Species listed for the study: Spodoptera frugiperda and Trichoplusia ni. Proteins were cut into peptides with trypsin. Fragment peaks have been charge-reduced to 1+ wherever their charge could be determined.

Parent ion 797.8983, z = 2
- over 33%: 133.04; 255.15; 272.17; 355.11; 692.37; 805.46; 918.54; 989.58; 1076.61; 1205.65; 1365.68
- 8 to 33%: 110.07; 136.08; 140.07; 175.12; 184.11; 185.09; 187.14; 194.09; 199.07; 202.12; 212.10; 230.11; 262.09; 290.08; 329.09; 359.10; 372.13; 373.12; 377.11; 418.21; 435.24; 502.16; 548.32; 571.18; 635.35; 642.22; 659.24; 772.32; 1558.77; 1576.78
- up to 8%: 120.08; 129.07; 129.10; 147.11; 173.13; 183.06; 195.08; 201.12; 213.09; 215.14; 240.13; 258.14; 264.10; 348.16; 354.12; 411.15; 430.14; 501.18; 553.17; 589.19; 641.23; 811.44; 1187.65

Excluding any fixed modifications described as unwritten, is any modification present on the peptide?
Yes, it bears carbamidomethylation on C3.

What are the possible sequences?
QTC(+57.02)ESAILGSLYPR
Match probability: 0.99

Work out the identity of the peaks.
y1 175.12, y2 272.17, y3 435.24, y4 548.32, y5 635.35, y6 692.37, y7 805.46, y8 918.54, y9 989.58, y10 1076.61, y11 1205.65, y12 1365.68, b2 230.11, y2-NH3 255.15, y3-NH3 418.21, y11-H2O 1187.65, b2-H2O 212.10, b2-NH3 213.09, b3-H2O 372.13, b3-NH3 373.12, b4-H2O 501.18, b4-NH3 502.16, b5-NH3 589.19, b6-H2O 659.24, a2 202.12, internal SL-CO 173.13, internal SL 201.12, internal LGS-H2O 240.13, internal LGS 258.14, internal TC(+57.02) 262.09, internal C(+57.02)E 290.08, internal C(+57.02)ES-H2O 359.10, internal C(+57.02)ES 377.11, immonium C(cam) 133.04, immonium Y 136.08